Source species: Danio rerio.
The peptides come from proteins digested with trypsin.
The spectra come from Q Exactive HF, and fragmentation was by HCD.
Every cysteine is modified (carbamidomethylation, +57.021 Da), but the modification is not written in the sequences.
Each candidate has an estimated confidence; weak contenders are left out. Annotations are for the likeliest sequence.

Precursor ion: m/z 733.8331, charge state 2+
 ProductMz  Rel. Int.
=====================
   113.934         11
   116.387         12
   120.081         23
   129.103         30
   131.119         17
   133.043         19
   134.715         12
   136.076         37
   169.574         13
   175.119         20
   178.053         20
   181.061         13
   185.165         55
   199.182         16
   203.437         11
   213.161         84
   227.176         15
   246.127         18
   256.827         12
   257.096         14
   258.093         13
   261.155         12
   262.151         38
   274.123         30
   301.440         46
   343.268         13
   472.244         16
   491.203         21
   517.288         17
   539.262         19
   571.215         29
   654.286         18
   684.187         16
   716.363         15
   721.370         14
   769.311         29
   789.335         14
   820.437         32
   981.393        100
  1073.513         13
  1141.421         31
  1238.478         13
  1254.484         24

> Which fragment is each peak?
175.119 y1, 262.151 y2, 539.262 y4, 654.286 y5, 769.311 y6, 981.393 y8, 491.203 y8^2, 1141.421 y9, 571.215 y9^2, 213.161 b2, 185.165 a2, 199.182 internal II-CO, 227.176 internal II, 246.127 internal IC-CO, 258.093 internal CP, 274.123 internal IC, 133.043 Imm-C(cam), 136.076 Imm-Y

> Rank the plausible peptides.
VIICPDN[+0.9840]DYNSR (98%)